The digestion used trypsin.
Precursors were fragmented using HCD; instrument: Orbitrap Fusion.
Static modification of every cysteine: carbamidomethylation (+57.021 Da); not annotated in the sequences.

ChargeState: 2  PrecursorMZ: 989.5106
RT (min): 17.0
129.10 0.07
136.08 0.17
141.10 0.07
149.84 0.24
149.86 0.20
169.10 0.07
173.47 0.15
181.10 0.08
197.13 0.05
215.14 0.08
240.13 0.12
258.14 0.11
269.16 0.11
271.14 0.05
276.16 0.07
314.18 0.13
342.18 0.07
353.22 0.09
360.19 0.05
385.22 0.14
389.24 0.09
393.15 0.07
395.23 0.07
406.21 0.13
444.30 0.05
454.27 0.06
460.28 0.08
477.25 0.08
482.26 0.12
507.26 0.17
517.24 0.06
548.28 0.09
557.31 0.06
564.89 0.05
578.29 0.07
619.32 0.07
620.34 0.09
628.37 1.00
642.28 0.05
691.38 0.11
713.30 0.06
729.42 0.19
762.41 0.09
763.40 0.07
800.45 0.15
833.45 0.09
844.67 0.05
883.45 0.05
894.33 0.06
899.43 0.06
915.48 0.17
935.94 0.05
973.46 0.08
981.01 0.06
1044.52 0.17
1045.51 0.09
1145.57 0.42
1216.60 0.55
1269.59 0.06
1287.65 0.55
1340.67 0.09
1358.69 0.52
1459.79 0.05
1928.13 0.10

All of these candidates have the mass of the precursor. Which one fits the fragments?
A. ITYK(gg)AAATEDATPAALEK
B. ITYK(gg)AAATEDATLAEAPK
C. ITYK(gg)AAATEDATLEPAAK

(A)

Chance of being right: 0.99
Fragment ions: 129.10 y1-H2O, 136.08 Imm-Y, 141.10 int(PA-CO), 169.10 int(PA), 197.13 b2-H2O, 215.14 b2, 240.13 int(PAA), 258.14 y2-H2O, 276.16 y2, 314.18 int(K(gg)A), 353.22 int(PAAL), 360.19 b3-H2O, 385.22 int(K(gg)AA), 389.24 y3, 406.21 int(YK(gg)), 460.28 y4, 477.25 int(YK(gg)A), 482.26 int(PAALE), 507.26 int(TYK(gg)), 548.28 int(YK(gg)AA), 578.29 int(TYK(gg)A), 620.34 b4, 628.37 y6, 691.38 b5, 729.42 y7, 762.41 b6, 800.45 y8, 833.45 b7, 915.48 y9, 981.01 parent-NH3++, 1044.52 y10, 1145.57 y11, 1216.60 y12, 1287.65 y13, 1340.67 y14-H2O, 1358.69 y14